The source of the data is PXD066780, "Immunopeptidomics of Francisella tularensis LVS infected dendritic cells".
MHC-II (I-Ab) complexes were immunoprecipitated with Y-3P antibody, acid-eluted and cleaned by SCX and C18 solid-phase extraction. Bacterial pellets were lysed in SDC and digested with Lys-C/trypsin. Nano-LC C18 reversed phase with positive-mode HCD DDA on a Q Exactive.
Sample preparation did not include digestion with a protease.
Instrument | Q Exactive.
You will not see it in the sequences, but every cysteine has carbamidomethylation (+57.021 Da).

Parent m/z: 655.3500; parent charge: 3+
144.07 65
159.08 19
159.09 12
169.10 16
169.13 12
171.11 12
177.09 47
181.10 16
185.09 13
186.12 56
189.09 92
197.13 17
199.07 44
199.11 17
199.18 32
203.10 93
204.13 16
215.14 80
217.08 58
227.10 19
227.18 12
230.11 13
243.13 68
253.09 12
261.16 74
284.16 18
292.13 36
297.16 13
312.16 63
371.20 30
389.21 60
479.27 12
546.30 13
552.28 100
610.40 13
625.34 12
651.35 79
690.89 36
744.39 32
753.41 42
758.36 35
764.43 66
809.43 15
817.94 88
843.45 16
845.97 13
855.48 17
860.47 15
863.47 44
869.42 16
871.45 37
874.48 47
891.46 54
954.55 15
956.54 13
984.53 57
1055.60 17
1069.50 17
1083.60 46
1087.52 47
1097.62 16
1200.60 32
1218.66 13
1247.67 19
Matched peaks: 204.13 y2 +KG | 261.16 y3 +G | 389.21 y4 +Q | 552.28 y5 +Y | 651.35 y6 +V | 764.43 y7 +L | 753.41 y14²⁺ | 817.94 y15²⁺ +E | 874.48 y16²⁺ +I | 217.08 b2 +DT | 1087.52 b10 | 1200.60 b11 +L | 186.12 y2-H2O | 371.20 y4-H2O | 809.43 y15-NH3²⁺ | 199.07 b2-H2O | 312.16 b3-H2O | 1069.50 b10-H2O | 189.09 a2 | 171.11 GL internal | 197.13 TI-H2O internal | 199.18 LL-CO internal | 215.14 TI internal | 227.18 LL internal | 243.13 IE internal | 292.13 YQ internal | 546.30 IEFR internal
Possible identities:
1. DTIEFRGPNGLLVYQGKG (confidence 99%)
Modified residues: none | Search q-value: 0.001 | Taxon: Mus musculus | Measured neutral mass: 1963.028 Da | Residues the ladder does not order: D1-T2, F5-G10, K17-G18